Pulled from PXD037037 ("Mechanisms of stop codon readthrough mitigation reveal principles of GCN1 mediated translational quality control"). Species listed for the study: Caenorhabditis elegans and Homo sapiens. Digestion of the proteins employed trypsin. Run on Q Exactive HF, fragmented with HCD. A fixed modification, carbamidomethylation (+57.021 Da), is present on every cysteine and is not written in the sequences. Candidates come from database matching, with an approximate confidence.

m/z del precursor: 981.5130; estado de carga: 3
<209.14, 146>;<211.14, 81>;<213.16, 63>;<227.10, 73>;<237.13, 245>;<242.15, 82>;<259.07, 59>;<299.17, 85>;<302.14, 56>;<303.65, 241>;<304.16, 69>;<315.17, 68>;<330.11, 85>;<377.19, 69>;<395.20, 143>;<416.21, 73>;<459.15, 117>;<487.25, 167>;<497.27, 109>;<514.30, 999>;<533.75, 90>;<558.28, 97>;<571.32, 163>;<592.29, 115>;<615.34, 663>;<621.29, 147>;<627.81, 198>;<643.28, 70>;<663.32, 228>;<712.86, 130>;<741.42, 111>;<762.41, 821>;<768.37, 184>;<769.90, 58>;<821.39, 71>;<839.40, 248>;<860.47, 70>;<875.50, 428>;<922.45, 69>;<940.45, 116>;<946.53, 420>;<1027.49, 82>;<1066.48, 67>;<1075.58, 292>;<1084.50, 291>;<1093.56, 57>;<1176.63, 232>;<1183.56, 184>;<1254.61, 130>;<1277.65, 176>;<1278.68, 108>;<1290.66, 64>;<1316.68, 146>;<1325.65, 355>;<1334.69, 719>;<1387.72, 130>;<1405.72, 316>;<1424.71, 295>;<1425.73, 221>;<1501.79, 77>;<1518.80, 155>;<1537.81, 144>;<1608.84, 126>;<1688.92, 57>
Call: HVSAPEFATSGVAAVLAGTTEAIFTPLER
Est. probability: 99%
Mods: none
Theoretical neutral mass: 2941.5185 Da
Error: -0.5 ppm
Share of listed intensity explained: 85%
Bond coverage: 23 of 28
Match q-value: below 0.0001
Fragment annotation:
  514.30 y4
  762.41 y6
  1334.69 y12
  615.34 y5
  875.50 y7
  946.53 y8
  1325.65 b14
  1405.72 y13
  1424.71 b15
  1075.58 y9
  1084.50 b11
  839.40 b8
  237.13 b2
  1176.63 y10
  663.32 b14²⁺
  627.81 b13²⁺
  768.37 b7
  1183.56 b12
  1277.65 y11
  1518.80 y14
  621.29 b6
  209.14 a2
  1316.68 y12-H2O
  1537.81 b16
  395.20 b4
  712.86 b15²⁺
  1254.61 b13
  1387.72 y13-H2O
  1608.84 b17
  940.45 b9
  592.29 b12²⁺
  497.27 y4-NH3
  533.75 b11-H2O²⁺
  299.17 y5-H2O²⁺
  1027.49 b10
  242.15 internal-VAA
  211.14 internal-PL
  1501.79 y14-NH3
  227.10 internal-PE
  821.39 b8-H2O
  377.19 b4-H2O
  304.16 y2
  922.45 b9-H2O
  315.17 internal-SGVA
  1066.48 b11-H2O
  213.16 internal-VL
  1688.92 y16